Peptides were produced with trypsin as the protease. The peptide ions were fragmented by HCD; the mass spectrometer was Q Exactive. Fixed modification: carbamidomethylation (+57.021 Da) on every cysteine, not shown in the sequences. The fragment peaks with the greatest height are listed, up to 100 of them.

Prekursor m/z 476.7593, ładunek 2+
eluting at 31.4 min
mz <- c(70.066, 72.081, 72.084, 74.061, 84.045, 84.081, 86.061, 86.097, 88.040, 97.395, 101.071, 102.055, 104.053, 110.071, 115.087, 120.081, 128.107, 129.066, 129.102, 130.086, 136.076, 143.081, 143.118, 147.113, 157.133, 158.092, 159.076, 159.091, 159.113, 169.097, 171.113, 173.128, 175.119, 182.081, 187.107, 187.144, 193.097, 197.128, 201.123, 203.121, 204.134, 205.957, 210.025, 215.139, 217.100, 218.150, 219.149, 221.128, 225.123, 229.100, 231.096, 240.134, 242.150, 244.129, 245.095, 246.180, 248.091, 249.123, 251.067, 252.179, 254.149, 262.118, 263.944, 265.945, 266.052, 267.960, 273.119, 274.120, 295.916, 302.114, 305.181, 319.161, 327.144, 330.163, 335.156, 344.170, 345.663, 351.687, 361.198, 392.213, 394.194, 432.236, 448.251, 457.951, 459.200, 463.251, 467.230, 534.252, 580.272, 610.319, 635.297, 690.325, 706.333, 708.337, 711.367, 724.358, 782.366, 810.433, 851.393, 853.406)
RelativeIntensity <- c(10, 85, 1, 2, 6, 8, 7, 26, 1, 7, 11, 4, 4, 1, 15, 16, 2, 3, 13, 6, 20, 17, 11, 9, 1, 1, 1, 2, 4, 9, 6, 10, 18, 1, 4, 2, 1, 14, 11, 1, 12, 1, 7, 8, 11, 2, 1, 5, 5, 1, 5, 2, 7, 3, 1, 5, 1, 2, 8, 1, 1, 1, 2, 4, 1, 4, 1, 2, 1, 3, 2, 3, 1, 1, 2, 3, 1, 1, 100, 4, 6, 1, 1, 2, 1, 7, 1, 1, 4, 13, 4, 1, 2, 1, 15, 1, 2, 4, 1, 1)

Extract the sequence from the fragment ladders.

Given a precursor m/z of 476.7593 and a charge of 2+, the neutral mass equals 951.504 Da.

The y series goes from the C-terminus, and its starting value is water plus a proton (19.018):
y1 147.113: +128.095 = K
y2 218.150: +71.037 = A
y3 305.181: +87.031 = S
y4 392.213: +87.032 = S
y5 463.251: +71.038 = A
y6 610.319: +147.068 = F
y7 711.367: +101.048 = T
y8 810.433: +99.066 = V
Going from the last y ion to the whole peptide (MH+): 142.08 = maybe A + A

b-ion ladder, read starting at the N-terminus, from a single proton (1.007):
b2 143.081: +142.074 = maybe A + A
b3 242.150: +99.069 = V

Reading, N- to C-terminus: [142.074]VTFASSAK (unresolved stretches are given as masses).

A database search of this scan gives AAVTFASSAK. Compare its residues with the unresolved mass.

AA weighs 142.074, for the gap of 142.074.
Whole peptide: calculated 951.503 Da, measured 951.504.

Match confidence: near certain
Explained peaks: 72.081 -> immonium V; 143.081 -> b2; 120.081 -> immonium F; 711.367 -> y7; 115.087 -> a2; 610.319 -> y6; 129.102 -> y1-H2O; 201.123 -> y2-NH3; 147.113 -> y1; 84.081 -> immonium K-NH3; 242.150 -> b3; 463.251 -> y5; 130.086 -> y1-NH3; 810.433 -> y8; 392.213 -> y4; 74.061 -> immonium T; 218.150 -> y2; 305.181 -> y3; 432.236 -> y9-H2O^2+